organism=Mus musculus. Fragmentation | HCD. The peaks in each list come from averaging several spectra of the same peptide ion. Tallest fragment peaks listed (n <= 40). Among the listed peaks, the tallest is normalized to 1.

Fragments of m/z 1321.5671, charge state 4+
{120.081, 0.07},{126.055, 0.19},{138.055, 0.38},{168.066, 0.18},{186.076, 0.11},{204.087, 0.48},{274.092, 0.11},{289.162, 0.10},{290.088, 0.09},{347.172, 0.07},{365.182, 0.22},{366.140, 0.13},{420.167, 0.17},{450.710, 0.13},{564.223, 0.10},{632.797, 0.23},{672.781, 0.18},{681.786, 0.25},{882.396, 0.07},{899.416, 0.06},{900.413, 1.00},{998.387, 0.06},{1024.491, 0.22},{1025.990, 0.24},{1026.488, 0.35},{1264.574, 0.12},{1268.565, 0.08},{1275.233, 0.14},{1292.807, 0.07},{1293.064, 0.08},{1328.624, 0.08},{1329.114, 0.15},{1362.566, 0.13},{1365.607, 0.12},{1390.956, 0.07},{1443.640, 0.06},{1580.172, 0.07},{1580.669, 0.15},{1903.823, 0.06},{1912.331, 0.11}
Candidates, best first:
  (itraq4)-C(cam)DGSPRT(ph)PPST(ph)PPATANLSADDDFQNTDLRTWEPEDVC(cam)SFLENR: moderate, 65%
  (itraq4)-C(cam)DGSPRT(ph)PPS(ph)TPPATANLSADDDFQNTDLRTWEPEDVC(cam)SFLENR: very low, 20%
Positional isomers that this scan does not fully resolve.
Fragment annotation under the best match:
120.081  immonium F
289.162  y2
420.167  b2
450.710  b7-H3PO4^2
564.223  b4
681.786  b11-H3PO4^2
882.396  y14-H2O^2
900.413  b7-H3PO4
998.387  b7
1024.491  y8
1025.990  y16^2
1026.488  y16^2+i
1268.565  y10
1275.233  y33^3
1328.624  y21^2
1329.114  y21^2+i
1362.566  b11-H3PO4
1365.607  y11
1443.640  y23^2
1580.172  y26^2
1580.669  y26^2+i
1903.823  y33-NH3^2
1912.331  y33^2